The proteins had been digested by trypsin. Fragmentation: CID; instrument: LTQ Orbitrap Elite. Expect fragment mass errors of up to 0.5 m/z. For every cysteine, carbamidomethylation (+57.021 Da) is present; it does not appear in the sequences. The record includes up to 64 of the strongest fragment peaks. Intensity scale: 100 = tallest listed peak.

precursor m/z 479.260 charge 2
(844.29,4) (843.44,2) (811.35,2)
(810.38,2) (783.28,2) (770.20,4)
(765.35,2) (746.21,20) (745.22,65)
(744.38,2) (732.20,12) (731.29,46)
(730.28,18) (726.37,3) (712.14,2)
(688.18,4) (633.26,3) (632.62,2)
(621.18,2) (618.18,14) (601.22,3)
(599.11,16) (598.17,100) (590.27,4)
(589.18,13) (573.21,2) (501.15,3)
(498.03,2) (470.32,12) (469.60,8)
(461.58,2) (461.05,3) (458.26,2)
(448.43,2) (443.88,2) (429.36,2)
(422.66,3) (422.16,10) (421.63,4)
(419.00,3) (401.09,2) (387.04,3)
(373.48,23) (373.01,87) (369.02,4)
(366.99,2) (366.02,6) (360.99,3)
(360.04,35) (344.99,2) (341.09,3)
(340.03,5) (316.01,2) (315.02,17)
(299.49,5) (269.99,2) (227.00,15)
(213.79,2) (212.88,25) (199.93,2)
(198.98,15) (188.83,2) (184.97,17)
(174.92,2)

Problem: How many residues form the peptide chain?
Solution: It contains 8 residues.

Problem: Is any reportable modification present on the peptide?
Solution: Negative.

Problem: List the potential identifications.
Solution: VLFPNPDR [very strong, 98%]

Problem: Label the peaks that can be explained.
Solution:
387.04,y3
501.15,y4
598.17,y5
745.22,y6
373.01,y6++
212.88,b2
360.04,b3
783.28,b7
369.02,y3-H2O
184.97,a2
470.32,precursor-H2O++
360.99,b3 isotope
599.11,y5 isotope
746.21,y6 isotope

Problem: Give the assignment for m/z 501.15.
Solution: m/z 501.15 is y4: the last 4 residues (NPDR), charge 1+.